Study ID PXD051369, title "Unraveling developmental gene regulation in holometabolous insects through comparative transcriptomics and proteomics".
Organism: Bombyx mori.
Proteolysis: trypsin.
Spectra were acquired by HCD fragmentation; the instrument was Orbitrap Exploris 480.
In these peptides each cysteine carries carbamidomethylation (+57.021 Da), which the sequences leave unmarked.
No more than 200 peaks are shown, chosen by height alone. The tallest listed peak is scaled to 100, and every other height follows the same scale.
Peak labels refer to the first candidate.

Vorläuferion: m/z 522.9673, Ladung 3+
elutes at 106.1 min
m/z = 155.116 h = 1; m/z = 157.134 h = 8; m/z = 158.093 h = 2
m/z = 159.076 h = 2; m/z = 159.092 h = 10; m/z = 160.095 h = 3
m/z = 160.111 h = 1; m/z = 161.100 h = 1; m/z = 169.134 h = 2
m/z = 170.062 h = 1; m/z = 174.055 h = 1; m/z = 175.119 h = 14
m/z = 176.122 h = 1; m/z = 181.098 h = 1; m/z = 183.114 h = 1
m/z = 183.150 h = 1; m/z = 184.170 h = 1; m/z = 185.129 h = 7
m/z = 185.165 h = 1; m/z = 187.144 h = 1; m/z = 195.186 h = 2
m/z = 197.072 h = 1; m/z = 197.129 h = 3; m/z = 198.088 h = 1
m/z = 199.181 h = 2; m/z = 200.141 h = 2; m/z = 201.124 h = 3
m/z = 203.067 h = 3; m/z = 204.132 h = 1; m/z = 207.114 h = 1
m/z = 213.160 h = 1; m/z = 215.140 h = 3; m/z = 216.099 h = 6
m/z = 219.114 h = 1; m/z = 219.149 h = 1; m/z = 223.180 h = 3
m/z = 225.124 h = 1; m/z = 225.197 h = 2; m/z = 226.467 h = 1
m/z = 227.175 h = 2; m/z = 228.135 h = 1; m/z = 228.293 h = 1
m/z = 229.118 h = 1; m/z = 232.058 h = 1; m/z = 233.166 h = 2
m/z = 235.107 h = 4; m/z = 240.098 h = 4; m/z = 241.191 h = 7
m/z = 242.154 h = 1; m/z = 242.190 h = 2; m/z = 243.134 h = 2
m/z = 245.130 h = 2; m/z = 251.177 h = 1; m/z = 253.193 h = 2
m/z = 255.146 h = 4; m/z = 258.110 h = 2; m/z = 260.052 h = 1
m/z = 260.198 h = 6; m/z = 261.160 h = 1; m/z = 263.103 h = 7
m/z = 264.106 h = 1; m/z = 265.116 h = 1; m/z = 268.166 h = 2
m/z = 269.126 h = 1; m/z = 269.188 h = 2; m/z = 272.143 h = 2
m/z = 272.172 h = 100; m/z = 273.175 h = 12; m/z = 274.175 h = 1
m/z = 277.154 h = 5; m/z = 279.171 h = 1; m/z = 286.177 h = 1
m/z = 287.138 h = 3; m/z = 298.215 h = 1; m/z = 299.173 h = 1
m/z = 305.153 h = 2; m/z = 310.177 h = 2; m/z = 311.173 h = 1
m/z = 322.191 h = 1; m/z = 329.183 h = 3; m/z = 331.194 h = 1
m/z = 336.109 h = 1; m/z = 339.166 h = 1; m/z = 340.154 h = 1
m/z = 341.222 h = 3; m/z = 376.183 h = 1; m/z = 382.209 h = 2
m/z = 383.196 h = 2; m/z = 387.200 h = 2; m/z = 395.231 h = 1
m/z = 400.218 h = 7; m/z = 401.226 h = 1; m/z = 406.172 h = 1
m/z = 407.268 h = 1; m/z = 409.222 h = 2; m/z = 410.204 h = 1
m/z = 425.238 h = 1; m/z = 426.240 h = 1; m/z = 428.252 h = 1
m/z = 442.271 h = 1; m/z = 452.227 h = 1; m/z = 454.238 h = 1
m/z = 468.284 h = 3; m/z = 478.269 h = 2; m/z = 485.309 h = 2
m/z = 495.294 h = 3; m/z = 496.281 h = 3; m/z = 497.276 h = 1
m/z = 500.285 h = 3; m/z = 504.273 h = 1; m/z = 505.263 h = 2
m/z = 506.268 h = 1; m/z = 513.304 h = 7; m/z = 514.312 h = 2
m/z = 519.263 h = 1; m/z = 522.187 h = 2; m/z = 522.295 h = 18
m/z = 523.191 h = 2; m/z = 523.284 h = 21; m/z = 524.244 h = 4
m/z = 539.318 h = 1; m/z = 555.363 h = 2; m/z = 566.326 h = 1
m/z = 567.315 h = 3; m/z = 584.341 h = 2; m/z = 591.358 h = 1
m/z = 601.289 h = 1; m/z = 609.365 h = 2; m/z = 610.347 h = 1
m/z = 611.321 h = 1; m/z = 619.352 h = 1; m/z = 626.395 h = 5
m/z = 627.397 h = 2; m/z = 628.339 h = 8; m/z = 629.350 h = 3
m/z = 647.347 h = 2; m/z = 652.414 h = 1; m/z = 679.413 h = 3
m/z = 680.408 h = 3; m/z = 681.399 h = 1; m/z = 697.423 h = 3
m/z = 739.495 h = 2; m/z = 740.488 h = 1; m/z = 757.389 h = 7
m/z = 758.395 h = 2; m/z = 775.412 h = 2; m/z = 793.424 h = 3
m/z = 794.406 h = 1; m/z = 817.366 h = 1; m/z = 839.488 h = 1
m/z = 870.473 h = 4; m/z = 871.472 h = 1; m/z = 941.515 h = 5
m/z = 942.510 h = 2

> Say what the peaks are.
175.119 (y1), 272.172 (y2), 387.200 (y3), 500.285 (y4), 628.339 (y5), 757.389 (y6), 870.473 (y7), 941.515 (y8), 584.341 (y10++), 185.129 (b2), 286.177 (b3), 400.218 (b4), 513.304 (b5), 626.395 (b6), 697.423 (b7), 158.093 (y1-NH3), 255.146 (y2-NH3), 611.321 (y5-NH3), 268.166 (b3-H2O), 382.209 (b4-H2O), 383.196 (b4-NH3), 495.294 (b5-H2O), 496.281 (b5-NH3), 609.365 (b6-NH3), 679.413 (b7-H2O), 680.408 (b7-NH3), 157.134 (a2), 485.309 (a5), 198.088 (int. TN-H2O), 199.181 (int. LL-CO), 200.141 (int. NL-CO), 201.124 (int. LD-CO), 215.140 (int. LE-CO), 216.099 (int. TN), 225.124 (int. LE-H2O), 227.175 (int. LL), 228.135 (int. NL), 229.118 (int. LD), 240.098 (int. EQ-H2O), 243.134 (int. LE), 258.110 (int. EQ), 269.126 (int. ATN-H2O), 287.138 (int. ATN), 298.215 (int. LLA), 311.173 (int. TNL-H2O), 329.183 (int. TNL), 341.222 (int. NLL), 176.122 (y1 iso1), 273.175 (y2 iso1), 274.175 (y2 iso2), 514.312 (b5 iso1), 627.397 (b6 iso1), 758.395 (y6 iso1), 871.472 (y7 iso1)

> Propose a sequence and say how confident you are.
LATNLLALEQLDPR [0.99]

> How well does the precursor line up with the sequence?
The calculated value is m/z 522.9665, and the resulting error is +1.5 ppm.

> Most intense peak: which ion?
m/z 272.172 is due to y2, that is, the last 2 residues (PR), charge 1+.

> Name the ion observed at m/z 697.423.
At m/z 697.423 the ion is b7, which denotes the first 7 residues (LATNLLA), charge 1+.